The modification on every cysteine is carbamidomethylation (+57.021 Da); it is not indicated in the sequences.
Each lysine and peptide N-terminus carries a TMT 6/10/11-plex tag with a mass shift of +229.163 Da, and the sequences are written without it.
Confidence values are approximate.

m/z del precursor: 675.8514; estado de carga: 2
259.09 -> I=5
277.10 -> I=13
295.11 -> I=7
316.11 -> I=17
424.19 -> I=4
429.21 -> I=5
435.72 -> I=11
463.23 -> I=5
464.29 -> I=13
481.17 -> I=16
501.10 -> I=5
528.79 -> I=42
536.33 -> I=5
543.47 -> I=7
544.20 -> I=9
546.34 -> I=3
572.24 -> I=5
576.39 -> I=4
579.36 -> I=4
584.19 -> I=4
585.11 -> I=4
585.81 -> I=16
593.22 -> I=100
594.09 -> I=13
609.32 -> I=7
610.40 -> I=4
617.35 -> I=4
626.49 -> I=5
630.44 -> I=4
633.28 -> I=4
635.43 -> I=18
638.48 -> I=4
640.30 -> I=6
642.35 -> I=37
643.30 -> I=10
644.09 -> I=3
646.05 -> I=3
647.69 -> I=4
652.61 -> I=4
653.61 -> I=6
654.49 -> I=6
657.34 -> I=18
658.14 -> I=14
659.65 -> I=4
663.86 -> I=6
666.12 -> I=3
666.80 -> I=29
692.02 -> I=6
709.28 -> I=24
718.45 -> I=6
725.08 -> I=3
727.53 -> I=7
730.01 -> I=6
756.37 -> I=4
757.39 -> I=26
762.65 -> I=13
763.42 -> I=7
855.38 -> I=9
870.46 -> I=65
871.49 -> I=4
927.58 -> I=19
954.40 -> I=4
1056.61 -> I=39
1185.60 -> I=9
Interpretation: EALVDLGEEF (almost certain, 99%)
Error: -2.6 ppm
Protein: Cytochrome P450 2C11 (Cyp2c11, P08683)
Protein's organism: Rattus norvegicus
Precursor neutral mass: 1349.688 Da
Cleavage: one end was not made by the enzyme
Annotated peaks:
259.09 -> I=5 none
277.10 -> I=13 y(2)-H2O
295.11 -> I=7 y(2)
316.11 -> I=17 none
424.19 -> I=4 y(3)
429.21 -> I=5 none
435.72 -> I=11 none
463.23 -> I=5 y(4)-H2O
464.29 -> I=13 none
481.17 -> I=16 y(4)
501.10 -> I=5 none
528.79 -> I=42 none
536.33 -> I=5 none
543.47 -> I=7 none
544.20 -> I=9 none
546.34 -> I=3 none
572.24 -> I=5 none
576.39 -> I=4 none
579.36 -> I=4 none
584.19 -> I=4 none
585.11 -> I=4 none
585.81 -> I=16 none
593.22 -> I=100 none
594.09 -> I=13 none
609.32 -> I=7 none
610.40 -> I=4 none
617.35 -> I=4 none
626.49 -> I=5 none
630.44 -> I=4 none
633.28 -> I=4 none
635.43 -> I=18 none
638.48 -> I=4 none
640.30 -> I=6 none
642.35 -> I=37 b(4)
643.30 -> I=10 b(4) iso1
644.09 -> I=3 none
646.05 -> I=3 none
647.69 -> I=4 none
652.61 -> I=4 none
653.61 -> I=6 none
654.49 -> I=6 none
657.34 -> I=18 none
658.14 -> I=14 none
659.65 -> I=4 none
663.86 -> I=6 none
666.12 -> I=3 none
666.80 -> I=29 precursor-H2O^2+
692.02 -> I=6 none
709.28 -> I=24 y(6)
718.45 -> I=6 none
725.08 -> I=3 none
727.53 -> I=7 none
730.01 -> I=6 none
756.37 -> I=4 none
757.39 -> I=26 b(5)
762.65 -> I=13 none
763.42 -> I=7 none
855.38 -> I=9 none
870.46 -> I=65 b(6)
871.49 -> I=4 b(6) iso1
927.58 -> I=19 b(7)
954.40 -> I=4 none
1056.61 -> I=39 b(8)
1185.60 -> I=9 b(9)

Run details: Taxon: Rattus norvegicus. Conditions of this sample: strain: Han Wistar (RjHan:WI); time: 12 weeks on diet; diet: CDAA and CSAA animals mixed in one TMT plex. Digestion of the proteins employed trypsin. The measurements used Orbitrap Fusion Lumos as the mass spectrometer and CID for fragmentation. Fragment tolerance: 0.5 m/z.